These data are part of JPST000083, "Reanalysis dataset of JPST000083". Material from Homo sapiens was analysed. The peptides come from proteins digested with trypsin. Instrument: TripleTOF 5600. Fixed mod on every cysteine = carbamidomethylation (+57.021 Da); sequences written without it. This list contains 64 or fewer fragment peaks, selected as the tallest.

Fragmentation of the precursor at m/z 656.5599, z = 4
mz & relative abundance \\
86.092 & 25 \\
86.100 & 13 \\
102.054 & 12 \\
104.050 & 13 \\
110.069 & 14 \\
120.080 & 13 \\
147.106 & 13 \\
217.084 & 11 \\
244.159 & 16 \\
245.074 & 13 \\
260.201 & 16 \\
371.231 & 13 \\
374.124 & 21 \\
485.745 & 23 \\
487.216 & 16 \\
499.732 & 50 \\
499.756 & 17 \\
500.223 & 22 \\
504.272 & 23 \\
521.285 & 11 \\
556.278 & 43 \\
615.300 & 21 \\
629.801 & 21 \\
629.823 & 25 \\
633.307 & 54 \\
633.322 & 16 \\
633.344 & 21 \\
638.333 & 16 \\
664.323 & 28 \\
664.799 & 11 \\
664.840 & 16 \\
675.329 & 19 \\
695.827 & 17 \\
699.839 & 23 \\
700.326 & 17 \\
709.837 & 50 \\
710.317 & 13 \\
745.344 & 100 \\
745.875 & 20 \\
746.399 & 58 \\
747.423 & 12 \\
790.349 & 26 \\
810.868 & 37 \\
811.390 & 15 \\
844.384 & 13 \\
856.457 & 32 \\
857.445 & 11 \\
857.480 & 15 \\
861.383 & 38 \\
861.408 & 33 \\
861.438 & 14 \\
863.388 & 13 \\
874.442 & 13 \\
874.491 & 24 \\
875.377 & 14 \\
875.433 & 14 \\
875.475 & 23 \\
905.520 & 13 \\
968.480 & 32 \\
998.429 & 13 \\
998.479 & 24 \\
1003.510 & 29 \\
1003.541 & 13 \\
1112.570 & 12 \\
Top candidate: RFQQDDAHIFCAMEQIEDEIK, probability 0.99
Calculated monoisotopic mass: 2622.1843 Da
Cleavages seen: 14 of 20
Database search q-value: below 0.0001
Protein's organism: Homo sapiens
Measured neutral mass: 2622.210 Da
Fragment annotation: Imm-L/I 86.10, Imm-E 102.05, Imm-M 104.05, Imm-H 110.07, Imm-F 120.08, y2 260.20, y3-H2O 371.23, int EDE 374.12, b8^2 499.73, y4 504.27, b9^2 556.28, y5-H2O 615.30, b10^2 629.80, y5 633.31, b5 675.33, b11^2 709.84, b12^2 745.34, y6 746.40, b6 790.35, b13^2 810.87, y7-H2O 856.46, y7-NH3 857.45, b7 861.38, y7 874.44, b14^2 875.38, b8 998.43, y8 1003.51